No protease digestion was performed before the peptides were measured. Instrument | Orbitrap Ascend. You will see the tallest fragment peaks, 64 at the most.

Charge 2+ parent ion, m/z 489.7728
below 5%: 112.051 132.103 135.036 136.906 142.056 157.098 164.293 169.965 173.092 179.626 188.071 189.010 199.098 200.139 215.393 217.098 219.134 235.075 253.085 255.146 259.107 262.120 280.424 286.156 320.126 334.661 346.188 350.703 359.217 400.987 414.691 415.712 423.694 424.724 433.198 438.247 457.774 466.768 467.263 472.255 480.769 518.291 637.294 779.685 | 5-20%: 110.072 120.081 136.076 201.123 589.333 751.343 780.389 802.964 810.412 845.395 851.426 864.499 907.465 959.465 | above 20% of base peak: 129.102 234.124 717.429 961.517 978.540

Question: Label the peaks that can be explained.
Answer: 132.10 y1, 219.13 y2, 518.29 y5, 589.33 y6, 717.43 y7, 359.22 y7++, 864.50 y8, 262.12 b2, 201.12 y2-H2O, 350.70 y7-NH3++, 415.71 b8-NH3++, 234.12 a2, 480.77 prec-H2O++, 978.54 prec, 259.11 int GNS, 120.08 immonium F

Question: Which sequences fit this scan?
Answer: NFKAKGNSL
Confidence: near certain, 99%

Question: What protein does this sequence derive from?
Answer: Integrator complex subunit 1 (INTS1, Q8N201), residues 195 to 203.

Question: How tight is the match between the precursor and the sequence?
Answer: m/z (calc) = 489.7720; error = +1.7 ppm.

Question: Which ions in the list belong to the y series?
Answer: y1, y2, y5, y6, y7 and y8.